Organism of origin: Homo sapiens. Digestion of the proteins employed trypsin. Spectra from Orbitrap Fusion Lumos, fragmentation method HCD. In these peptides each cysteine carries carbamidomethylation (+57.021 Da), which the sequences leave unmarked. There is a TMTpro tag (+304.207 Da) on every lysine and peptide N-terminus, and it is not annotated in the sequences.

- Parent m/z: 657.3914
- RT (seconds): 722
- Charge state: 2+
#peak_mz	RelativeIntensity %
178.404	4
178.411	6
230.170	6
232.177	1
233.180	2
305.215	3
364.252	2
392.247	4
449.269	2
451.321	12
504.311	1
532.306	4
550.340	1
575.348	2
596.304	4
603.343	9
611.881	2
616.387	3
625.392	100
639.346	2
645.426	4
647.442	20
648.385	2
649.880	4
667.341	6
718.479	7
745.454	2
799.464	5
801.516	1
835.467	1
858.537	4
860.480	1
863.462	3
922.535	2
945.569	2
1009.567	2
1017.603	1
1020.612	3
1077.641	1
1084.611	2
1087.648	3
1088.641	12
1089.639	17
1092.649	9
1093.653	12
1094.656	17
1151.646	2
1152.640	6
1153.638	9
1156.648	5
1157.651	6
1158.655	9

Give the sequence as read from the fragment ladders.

The neutral mass calculated from the precursor m/z 657.3914 and charge 2+ is 1312.768 Da.

y fragments, read from the C-terminus, starting with one water and one proton (19.018):
y1 451.321: +432.303 = K(+304.21)
y3 647.442: +196.121 = a gap (could be P + V, in either order)
y4 718.479: +71.037 = A
y6 922.535: +204.056 = a gap (could be G + M(+15.99), in either order)
Step from the final y ion to the whole peptide (MH+): 391.24 = S with the terminal +304.21

b series, N-terminal end first, starting from the mass of a proton (1.007):
b1 392.247: +391.240 = S with the terminal +304.21
b2 449.269: +57.022 = G
b3 596.304: +147.035 = M(+15.99)
b4 667.341: +71.037 = A
b6 863.462: +196.121 = a gap (could be P + V, in either order)
Remaining mass between the last b ion and MH+ - H2O: 432.30 = K(+304.21)

Result: SGM[Oxidation]A[196.121]K, incomplete where a mass is shown.

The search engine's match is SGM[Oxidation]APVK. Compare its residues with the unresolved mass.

196.121: PV, 196.121 by calculation
Peptide mass: 1312.767 Da (calculated).

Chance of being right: 99%
Peak assignments:
intact tag	305.22
a1	364.25
b1	392.25
b2	449.27
y1	451.32
b3-CH4SO	532.31
b3	596.30
b4-CH4SO	603.34
precursor-CH4SO 2+	625.39
a4	639.35
y3	647.44
precursor-H2O 2+	648.39
b4	667.34
y4	718.48
b6-CH4SO	799.46
y5-CH4SO	801.52
a6	835.47
y6-CH4SO	858.54
b6	863.46
y6	922.54